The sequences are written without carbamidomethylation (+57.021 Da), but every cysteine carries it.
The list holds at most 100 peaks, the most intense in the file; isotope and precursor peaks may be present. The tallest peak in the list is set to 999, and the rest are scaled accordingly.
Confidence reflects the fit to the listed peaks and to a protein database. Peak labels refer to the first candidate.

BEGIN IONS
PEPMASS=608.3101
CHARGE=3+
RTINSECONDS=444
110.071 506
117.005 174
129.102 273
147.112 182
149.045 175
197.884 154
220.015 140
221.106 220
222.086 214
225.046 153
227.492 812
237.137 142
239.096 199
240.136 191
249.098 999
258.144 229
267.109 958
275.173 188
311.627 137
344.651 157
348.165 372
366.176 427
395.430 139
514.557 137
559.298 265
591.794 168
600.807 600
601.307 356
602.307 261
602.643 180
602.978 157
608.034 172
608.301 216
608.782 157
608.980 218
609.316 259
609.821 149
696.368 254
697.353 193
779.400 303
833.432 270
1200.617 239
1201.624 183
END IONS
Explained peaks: y1 +K at 147.112, y2 +Q at 275.173, y4 +HF at 559.298, y5 +H at 696.368, y6 +H at 833.432, y10 at 1200.617, y10^2+ at 600.807, b2 +EH at 267.109, b3 +V at 366.176, y1-H2O at 129.102, y2-NH3 at 258.144, b2-H2O at 249.098, b3-H2O at 348.165, int(HV) at 237.137, H immonium at 110.071, y10^2+ isotope at 601.307, y10 isotope at 1201.624
Candidate peptides:
* EHVEKPGNVHHHFQK - 99%
PTMs: none
Mass error: +3.4 ppm
Intensity explained: 54%
Bond coverage: 8 of 14
From protein: Serpin family B member 4 (LOC107131803, G3X8C3)
Position in protein: 73-87
Taxon: Bos taurus
Observed mass: 1821.908 Da

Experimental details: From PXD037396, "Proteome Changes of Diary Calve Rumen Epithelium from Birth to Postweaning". Organism of origin: Bos taurus. Experimental condition: strain: Holstein; material: rumen epithelium. The sample was digested using trypsin. The measurements used Q Exactive HF as the mass spectrometer and HCD for fragmentation.